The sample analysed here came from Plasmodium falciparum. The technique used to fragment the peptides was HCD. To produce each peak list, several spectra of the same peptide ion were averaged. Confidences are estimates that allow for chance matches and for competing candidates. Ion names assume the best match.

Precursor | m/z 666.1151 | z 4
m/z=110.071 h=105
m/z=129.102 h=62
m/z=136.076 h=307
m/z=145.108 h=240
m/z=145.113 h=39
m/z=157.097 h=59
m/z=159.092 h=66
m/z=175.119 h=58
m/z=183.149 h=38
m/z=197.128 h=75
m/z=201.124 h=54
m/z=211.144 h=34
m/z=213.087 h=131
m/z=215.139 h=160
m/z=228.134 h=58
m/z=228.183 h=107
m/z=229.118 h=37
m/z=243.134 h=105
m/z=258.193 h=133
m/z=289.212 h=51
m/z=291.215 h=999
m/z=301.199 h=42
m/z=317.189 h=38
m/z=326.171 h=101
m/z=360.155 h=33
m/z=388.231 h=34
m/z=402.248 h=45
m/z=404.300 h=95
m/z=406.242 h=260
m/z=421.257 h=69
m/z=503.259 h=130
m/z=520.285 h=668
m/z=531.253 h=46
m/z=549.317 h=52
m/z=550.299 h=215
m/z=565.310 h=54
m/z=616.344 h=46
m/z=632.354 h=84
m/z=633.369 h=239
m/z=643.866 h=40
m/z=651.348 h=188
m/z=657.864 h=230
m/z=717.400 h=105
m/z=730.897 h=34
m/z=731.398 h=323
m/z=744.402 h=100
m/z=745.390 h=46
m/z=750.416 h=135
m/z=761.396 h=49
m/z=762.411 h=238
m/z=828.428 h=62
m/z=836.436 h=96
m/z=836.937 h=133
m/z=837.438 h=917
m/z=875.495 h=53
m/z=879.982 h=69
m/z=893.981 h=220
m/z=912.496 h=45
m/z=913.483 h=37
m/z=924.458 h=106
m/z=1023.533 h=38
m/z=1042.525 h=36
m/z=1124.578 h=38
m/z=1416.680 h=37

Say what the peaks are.
136.076 [immonium Y] | 145.108 [intact tag] | 201.124 [int(TV)] | 213.087 [int(PD)] | 215.139 [int(LE-CO)] | 228.134 [int(IN)] | 229.118 [int(DI)] | 243.134 [int(LE)] | 258.193 [b1] | 291.215 [y1] | 317.189 [y4 2+] | 326.171 [int(PDI)] | 360.155 [int(FPD)] | 388.231 [y2-H2O] | 402.248 [int(EK(+144.10))] | 406.242 [y2] | 421.257 [b2] | 503.259 [y3-NH3] | 520.285 [y3] | 549.317 [int(EK(+144.10)F)] | 550.299 [b3] | 565.310 [int(YEK(+144.10))] | 616.344 [y4-NH3] | 632.354 [int(K(+144.10)FPD)] | 633.369 [y4] | 651.348 [b4] | 657.864 [b8 2+] | 731.398 [b9 2+] | 744.402 [y5-H2O] | 745.390 [y5-NH3] | 750.416 [b5] | 762.411 [y5] | 828.428 [b11-H2O 2+] | 837.438 [b11 2+] | 875.495 [y6] | 893.981 [b12 2+] | 913.483 [b6] | 1042.525 [b7]

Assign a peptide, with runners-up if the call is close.
#1 (+144.10)-LYETVYEK(+144.10)FPDILEINDK(+144.10), probability 0.99

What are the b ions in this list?
b1, b2, b3, b4, b5, b6, b7, b8, b9, b11 and b12.

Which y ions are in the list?
y1, y2, y3, y4, y5 and y6.

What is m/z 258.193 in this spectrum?
m/z 258.193 represents b1, namely the first residue (L), charge 1+.